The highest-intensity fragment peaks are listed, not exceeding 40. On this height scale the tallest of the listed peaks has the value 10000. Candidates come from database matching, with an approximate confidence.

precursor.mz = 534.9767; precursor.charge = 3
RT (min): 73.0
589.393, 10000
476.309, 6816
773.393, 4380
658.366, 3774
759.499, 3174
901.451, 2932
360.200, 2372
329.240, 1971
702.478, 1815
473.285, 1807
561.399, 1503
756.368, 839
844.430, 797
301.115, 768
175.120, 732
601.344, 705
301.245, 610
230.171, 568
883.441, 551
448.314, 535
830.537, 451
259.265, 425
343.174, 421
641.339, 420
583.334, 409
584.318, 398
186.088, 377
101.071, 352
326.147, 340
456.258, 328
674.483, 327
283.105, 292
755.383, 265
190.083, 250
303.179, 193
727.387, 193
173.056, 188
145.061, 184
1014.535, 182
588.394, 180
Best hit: [+229.1629]-VFLIGAN[+0.9840]GQIGQR
Confidence: 0.99
Runners-up: n/a
Modifications: a TMT 6/10/11-plex tag on the N-terminus and deamidation on N7
Molecular formula: C69[13C]4H120N19[15N]O20
Calculated monoisotopic mass: 1601.9092 Da
Mass error: -0.6 ppm
From protein: Uncharacterized sugar epimerase YhfK (yhfK, O07609)
Residues: 3-15
Organism: Bacillus subtilis
Residues the ladder does not order: none
Peak identities: imm Q at 101.07; int N[+0.9840]G-CO at 145.06; int N[+0.9840]G at 173.06; y1 at 175.12; int GQ at 186.09; whole tag at 230.17; int N[+0.9840]GQ at 301.12; a1 at 301.25; y2 at 303.18; b1 at 329.24; y3-NH3 at 343.17; y3 at 360.20; a2 at 448.31; y4-NH3 at 456.26; y4 at 473.29; b2 at 476.31; a3 at 561.40; y5-NH3 at 584.32; b3 at 589.39; y5 at 601.34; y6-NH3 at 641.34; y6 at 658.37; a4 at 674.48; b4 at 702.48; y7-NH3 at 756.37; b5 at 759.50; y7 at 773.39; b6 at 830.54; y8 at 844.43; y9 at 901.45; y10 at 1014.54

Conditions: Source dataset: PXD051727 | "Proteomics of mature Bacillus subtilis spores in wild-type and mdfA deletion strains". Sample source (organism): Bacillus subtilis PY79. The sample: strain: PY79; material: mature spores; extract: high pH reversed-phase peptide fraction; fraction: 7. Enzymatic digestion was performed using trypsin. Instrument of acquisition: Orbitrap Fusion.